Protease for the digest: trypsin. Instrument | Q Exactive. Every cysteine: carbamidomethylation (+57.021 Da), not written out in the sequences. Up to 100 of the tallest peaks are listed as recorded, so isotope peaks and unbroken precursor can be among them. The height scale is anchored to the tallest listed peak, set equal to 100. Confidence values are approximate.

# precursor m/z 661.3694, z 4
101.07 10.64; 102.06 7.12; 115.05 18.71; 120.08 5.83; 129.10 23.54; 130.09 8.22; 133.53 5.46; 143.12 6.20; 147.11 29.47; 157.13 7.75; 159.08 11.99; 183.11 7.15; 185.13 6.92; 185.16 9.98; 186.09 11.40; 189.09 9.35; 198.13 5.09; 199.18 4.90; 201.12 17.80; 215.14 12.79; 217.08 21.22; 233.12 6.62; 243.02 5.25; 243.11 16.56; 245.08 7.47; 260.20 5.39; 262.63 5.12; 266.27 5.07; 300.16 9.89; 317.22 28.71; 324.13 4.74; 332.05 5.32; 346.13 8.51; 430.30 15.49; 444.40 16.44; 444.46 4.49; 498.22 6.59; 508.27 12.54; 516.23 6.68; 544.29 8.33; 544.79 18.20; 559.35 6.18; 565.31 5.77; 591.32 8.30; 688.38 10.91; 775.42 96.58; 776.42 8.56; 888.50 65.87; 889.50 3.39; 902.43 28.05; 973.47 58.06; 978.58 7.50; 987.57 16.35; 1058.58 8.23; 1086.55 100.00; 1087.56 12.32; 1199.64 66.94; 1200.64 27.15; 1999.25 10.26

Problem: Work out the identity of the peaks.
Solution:
ion	m/z
y1	147.11
y2	260.20
y3	317.22
y4	430.30
y5	559.35
y6	688.38
y7	775.42
y8	888.50
y9	987.57
b7	902.43
b8++	508.27
b9	1086.55
b10	1199.64
y1-H2O	129.10
y1-NH3	130.09
b10-H2O++	591.32
internal-GG	115.05
internal-IA-CO	157.13
internal-TG	159.08
internal-IS-H2O	183.11
internal-IA	185.13
internal-GQ	186.09
internal-SE-CO	189.09
internal-IS	201.12
internal-LT	215.14
internal-SE	217.08
internal-GGQ	243.11
internal-ED	245.08
internal-DIA	300.16
internal-SEE	346.13
imm Q	101.07
imm E	102.06
y8 13C	889.50
b10 13C	1200.64

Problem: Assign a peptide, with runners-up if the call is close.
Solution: RKEMLEDIAILTGGQVISEELGLK (near certain, 99%)

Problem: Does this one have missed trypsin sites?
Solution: 2 missed: after R1 and K2.